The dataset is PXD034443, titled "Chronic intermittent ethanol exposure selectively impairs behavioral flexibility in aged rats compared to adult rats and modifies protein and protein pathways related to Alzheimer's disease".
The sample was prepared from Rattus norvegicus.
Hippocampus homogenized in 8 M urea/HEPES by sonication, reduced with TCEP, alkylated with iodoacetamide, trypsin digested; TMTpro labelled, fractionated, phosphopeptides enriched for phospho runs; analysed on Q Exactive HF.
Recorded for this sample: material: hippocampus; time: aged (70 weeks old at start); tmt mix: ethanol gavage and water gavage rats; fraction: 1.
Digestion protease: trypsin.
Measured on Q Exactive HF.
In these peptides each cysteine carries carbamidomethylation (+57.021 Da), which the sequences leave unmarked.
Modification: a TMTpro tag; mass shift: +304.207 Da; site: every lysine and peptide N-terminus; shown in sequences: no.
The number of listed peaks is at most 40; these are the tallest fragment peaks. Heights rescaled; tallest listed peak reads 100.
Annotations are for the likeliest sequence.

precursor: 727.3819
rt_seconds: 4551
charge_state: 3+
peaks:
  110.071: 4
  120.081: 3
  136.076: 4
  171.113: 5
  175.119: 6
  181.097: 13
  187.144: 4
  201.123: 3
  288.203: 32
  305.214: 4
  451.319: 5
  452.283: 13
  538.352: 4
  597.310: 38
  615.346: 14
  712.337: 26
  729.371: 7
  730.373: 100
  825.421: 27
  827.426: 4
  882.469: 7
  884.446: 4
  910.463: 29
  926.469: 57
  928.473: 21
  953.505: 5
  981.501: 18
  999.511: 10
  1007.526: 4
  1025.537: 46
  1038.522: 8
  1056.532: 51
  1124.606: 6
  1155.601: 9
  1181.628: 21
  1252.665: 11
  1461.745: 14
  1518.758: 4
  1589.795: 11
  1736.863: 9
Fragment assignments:
Imm-H	110.071
Imm-F	120.081
Imm-Y	136.076
y1	175.119
int(VT)	201.123
y2	288.203
tag ion	305.214
b1	452.283
y5	597.310
b2	615.346
y6	712.337
b3	730.373
y7	825.421
b4	827.426
b5-H2O	910.463
y8	926.469
b5	928.473
b6-H2O	981.501
b6	999.511
y9-H2O	1007.526
y9	1025.537
b7-H2O	1038.522
b7	1056.532
y10	1124.606
b8	1155.601
y11	1181.628
y12	1252.665
Plausible peptides:
1. FYDPTAGVVTLDGHDLR, secure
Mods: only the fixed ones
Molecular formula: C92[13C]7H151N23[15N]2O30
Calculated mass: 2179.1234 Da
Intensity explained: 86%
Backbone bonds with an ion: 14 of 16
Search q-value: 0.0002
Precursor neutral mass: 2179.124 Da